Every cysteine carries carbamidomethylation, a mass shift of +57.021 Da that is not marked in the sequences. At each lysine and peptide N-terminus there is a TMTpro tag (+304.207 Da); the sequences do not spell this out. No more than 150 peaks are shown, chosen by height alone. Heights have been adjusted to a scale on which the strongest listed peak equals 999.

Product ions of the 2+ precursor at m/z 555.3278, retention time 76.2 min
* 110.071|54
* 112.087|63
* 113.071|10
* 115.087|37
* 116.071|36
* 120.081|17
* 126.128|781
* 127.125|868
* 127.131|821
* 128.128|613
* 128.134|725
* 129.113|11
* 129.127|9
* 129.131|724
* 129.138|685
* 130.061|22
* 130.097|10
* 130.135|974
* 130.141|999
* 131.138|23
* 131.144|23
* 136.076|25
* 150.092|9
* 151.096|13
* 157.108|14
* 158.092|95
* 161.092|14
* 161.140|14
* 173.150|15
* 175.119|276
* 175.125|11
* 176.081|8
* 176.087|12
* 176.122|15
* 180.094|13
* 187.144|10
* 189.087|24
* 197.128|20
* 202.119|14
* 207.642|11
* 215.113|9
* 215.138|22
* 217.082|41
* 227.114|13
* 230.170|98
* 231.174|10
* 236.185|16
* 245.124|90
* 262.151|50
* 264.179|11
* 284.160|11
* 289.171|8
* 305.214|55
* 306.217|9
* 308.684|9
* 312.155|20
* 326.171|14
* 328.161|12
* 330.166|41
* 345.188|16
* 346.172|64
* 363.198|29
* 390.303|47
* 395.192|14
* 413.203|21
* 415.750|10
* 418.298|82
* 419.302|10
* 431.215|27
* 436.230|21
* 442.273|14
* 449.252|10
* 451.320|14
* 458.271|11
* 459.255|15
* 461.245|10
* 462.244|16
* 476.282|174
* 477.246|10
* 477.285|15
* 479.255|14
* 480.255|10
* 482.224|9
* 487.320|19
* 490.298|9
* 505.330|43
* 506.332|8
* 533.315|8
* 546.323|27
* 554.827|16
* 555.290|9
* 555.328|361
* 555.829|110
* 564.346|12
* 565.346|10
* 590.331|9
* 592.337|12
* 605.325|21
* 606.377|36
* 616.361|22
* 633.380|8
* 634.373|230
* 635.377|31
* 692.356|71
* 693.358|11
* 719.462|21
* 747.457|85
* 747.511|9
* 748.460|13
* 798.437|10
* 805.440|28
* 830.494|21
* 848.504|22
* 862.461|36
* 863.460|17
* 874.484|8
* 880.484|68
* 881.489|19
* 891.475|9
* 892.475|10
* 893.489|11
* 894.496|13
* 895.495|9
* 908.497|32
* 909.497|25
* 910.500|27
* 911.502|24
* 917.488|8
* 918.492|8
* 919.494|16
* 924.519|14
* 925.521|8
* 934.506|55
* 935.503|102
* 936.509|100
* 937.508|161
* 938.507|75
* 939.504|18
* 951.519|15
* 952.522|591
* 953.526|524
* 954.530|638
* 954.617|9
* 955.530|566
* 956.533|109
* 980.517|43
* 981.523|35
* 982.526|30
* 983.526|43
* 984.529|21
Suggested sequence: LSELTSR, probability 0.99
Modifications: only the fixed ones
Formula: C41[13C]7H85N11[15N]2O16
Calculated monoisotopic mass: 1108.6413 Da
Cleavages seen: 6 of 6
Source protein: LIM and senescent cell antigen-like-containing domain protein 2 (LIMS2, Q7Z4I7)
Location: 323-329
Precursor neutral mass: 1108.641 Da
Order taken from the database: none
Annotation: 175.119 [y(1)]; 262.151 [y(2)]; 363.198 [y(3)]; 476.282 [y(4)]; 605.325 [y(5)]; 692.356 [y(6)]; 418.298 [b(1)]; 505.330 [b(2)]; 634.373 [b(3)]; 747.457 [b(4)]; 848.504 [b(5)]; 157.108 [y(1)-H2O]; 158.092 [y(1)-NH3]; 245.124 [y(2)-NH3]; 345.188 [y(3)-H2O]; 346.172 [y(3)-NH3]; 458.271 [y(4)-H2O]; 459.255 [y(4)-NH3]; 487.320 [b(2)-H2O]; 616.361 [b(3)-H2O]; 830.494 [b(5)-H2O]; 390.303 [a(1)]; 606.377 [a(3)]; 719.462 [a(4)]; 546.323 [precursor-H2O²⁺]; 555.328 [precursor²⁺]; 312.155 [SEL-H2O internal]; 330.166 [SEL internal]; 431.215 [SELT internal]; 112.087 [imm(R-NH3)]; 129.113 [imm(R)]; 305.214 [intact tag]; 126.128 [reporter ion]; 127.125 [reporter ion]; 127.131 [reporter ion]; 128.128 [reporter ion]; 128.134 [reporter ion]; 129.127 [reporter ion]; 129.131 [reporter ion]; 129.138 [reporter ion]; 130.135 [reporter ion]; 130.141 [reporter ion]; 131.138 [reporter ion]; 131.144 [reporter ion]; 306.217 [intact tag iso1]; 419.302 [b(1) iso1]; 477.285 [y(4) iso1]; 506.332 [b(2) iso1]; 555.829 [precursor²⁺ iso1]; 635.377 [b(3) iso1]; 693.358 [y(6) iso1]; 748.460 [b(4) iso1]

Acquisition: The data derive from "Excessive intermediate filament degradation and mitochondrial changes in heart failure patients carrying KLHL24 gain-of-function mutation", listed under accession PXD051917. Organism: Homo sapiens. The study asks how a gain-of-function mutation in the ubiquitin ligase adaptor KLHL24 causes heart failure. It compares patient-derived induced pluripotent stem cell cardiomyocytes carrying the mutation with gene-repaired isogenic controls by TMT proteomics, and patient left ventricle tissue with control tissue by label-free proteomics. Enzyme used for proteolysis: trypsin. Mass spectrometer Orbitrap Exploris 480, fragmentation HCD.